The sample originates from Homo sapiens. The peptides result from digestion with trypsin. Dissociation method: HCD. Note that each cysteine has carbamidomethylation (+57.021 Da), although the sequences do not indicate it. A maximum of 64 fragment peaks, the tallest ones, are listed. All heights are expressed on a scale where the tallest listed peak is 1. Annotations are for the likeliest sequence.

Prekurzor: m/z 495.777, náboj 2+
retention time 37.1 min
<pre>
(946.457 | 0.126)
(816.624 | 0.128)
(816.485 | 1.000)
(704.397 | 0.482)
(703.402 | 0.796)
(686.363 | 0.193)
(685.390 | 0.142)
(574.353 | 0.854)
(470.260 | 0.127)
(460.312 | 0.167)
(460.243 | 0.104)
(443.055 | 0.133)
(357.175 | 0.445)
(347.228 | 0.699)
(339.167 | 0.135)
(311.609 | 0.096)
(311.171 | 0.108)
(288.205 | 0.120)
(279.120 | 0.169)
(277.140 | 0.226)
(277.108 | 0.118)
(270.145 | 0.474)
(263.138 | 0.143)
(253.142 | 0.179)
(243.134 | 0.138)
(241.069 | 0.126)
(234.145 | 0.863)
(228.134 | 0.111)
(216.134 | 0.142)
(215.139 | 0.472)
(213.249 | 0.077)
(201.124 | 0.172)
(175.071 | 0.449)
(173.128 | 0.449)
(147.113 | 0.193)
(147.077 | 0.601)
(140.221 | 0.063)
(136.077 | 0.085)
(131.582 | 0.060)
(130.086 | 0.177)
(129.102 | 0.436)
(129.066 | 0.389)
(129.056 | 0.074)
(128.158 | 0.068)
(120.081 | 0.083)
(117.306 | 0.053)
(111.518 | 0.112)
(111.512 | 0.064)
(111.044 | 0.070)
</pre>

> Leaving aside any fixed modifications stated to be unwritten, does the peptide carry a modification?
No.

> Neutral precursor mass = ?
989.539 Da = 2 × (m/z − 1.00728).

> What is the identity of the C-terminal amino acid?
K, that is, lysine.

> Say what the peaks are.
y1 +K (147.113) | y2 +S (234.145) | y3 +I (347.228) | y4 +I (460.312) | y5 +N (574.353) | y6 +E (703.402) | y7 +L (816.485) | b2 +SS (175.071) | y1-H2O (129.102) | y1-NH3 (130.086) | y2-H2O (216.134) | y6-H2O (685.390) | y6-NH3 (686.363) | b3-H2O (270.145) | a2 (147.077) | internal SL-CO (173.128) | internal SL (201.124) | internal LE-CO (215.139) | internal NI (228.134) | internal LE (243.134) | internal LEN-H2O (339.167) | internal LEN (357.175) | internal LENI (470.260)

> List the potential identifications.
SSLENIISK (almost certain)

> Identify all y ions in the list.
y1, y2, y3, y4, y5, y6 and y7.

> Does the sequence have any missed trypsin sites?
None.